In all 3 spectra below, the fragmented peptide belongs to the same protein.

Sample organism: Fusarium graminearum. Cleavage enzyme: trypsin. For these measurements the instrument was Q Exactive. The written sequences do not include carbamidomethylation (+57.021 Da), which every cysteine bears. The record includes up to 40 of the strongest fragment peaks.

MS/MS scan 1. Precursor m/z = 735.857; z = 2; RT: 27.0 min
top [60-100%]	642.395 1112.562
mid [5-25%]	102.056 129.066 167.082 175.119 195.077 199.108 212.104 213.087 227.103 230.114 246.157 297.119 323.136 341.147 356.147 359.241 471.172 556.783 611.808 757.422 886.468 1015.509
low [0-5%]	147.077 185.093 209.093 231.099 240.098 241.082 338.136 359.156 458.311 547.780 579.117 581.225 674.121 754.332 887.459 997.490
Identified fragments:
* 102.056 = a1
* 167.082 = internal-PS-H2O
* 175.119 = y1
* 185.093 = internal-PS
* 199.108 = internal-PE-CO
* 209.093 = internal-PE-H2O
* 212.104 = internal-TQ-H2O
* 213.087 = b2-H2O
* 227.103 = internal-PE
* 230.114 = internal-TQ
* 231.099 = b2
* 246.157 = y2
* 338.136 = internal-PEE-H2O
* 341.147 = b3-H2O
* 356.147 = internal-PEE
* 359.156 = b3
* 359.241 = y3
* 458.311 = y4
* 471.172 = internal-PEED
* 547.780 = y10-H2O++
* 556.783 = y10++
* 611.808 = y11-H2O++
* 642.395 = y6
* 757.422 = y7
* 886.468 = y8
* 997.490 = y9-H2O
* 1015.509 = y9
* 1112.562 = y10
Rank 1: ETQPEEDPSVIAR - 99%

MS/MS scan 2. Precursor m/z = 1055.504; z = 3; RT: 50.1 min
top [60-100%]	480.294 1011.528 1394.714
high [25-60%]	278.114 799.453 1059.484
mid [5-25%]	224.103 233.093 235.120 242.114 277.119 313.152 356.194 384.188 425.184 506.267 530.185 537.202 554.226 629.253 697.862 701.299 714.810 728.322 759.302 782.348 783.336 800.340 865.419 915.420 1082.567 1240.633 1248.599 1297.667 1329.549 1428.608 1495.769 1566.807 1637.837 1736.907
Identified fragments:
* 224.103 = internal-PGS-H2O
* 235.120 = internal-PH
* 242.114 = internal-PGS
* 277.119 = internal-FE
* 278.114 = b2
* 313.152 = internal-PGSA
* 384.188 = internal-PGSAA
* 425.184 = b3
* 480.294 = y4
* 506.267 = y9++
* 537.202 = b4-NH3
* 554.226 = b4
* 697.862 = y14++
* 701.299 = b5
* 782.348 = b6-H2O
* 783.336 = b6-NH3
* 799.453 = y7
* 1011.528 = y9
* 1082.567 = y10
* 1240.633 = y12
* 1297.667 = y13
* 1329.549 = b11
* 1394.714 = y14
* 1428.608 = b12
* 1495.769 = y15
* 1566.807 = y16
* 1637.837 = y17
* 1736.907 = y18
Rank 1: YNFEFVDENGNVVAATPGSAAPDGYVPHVK - 99%

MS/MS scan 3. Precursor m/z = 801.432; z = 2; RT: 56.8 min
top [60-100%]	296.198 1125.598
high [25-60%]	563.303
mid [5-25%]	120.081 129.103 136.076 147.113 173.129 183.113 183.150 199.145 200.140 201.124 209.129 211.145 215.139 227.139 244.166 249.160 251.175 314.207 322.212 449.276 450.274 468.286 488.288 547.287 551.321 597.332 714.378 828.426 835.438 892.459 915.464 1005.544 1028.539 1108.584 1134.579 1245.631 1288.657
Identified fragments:
* 120.081 = F immonium
* 129.103 = y1-H2O
* 136.076 = Y immonium
* 147.113 = y1
* 173.129 = a2
* 183.113 = b2-H2O
* 183.150 = internal-PL-CO
* 201.124 = b2
* 211.145 = internal-PL
* 215.139 = internal-TL
* 296.198 = b3-H2O
* 314.207 = b3
* 450.274 = y4
* 551.321 = y5
* 563.303 = y10++
* 714.378 = y6
* 828.426 = y7
* 915.464 = y8
* 1028.539 = y9
* 1125.598 = y10
* 1134.579 = b10-H2O
* 1288.657 = y11
Rank 1: VTLYPLSNYTFGVK - 99%

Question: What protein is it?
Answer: Uncharacterized protein (FUG_LOCUS507911, A0A2H3G2N6, Gibberella zeae).

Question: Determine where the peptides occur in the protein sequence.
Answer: VTLYPLSNYTFGVK (29-42), ETQPEEDPSVIAR (43-55), YNFEFVDENGNVVAATPGSAAPDGYVPHVK (219-248).

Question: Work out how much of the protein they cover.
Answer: The peptides include 57 of the 264 residues of the protein (22%).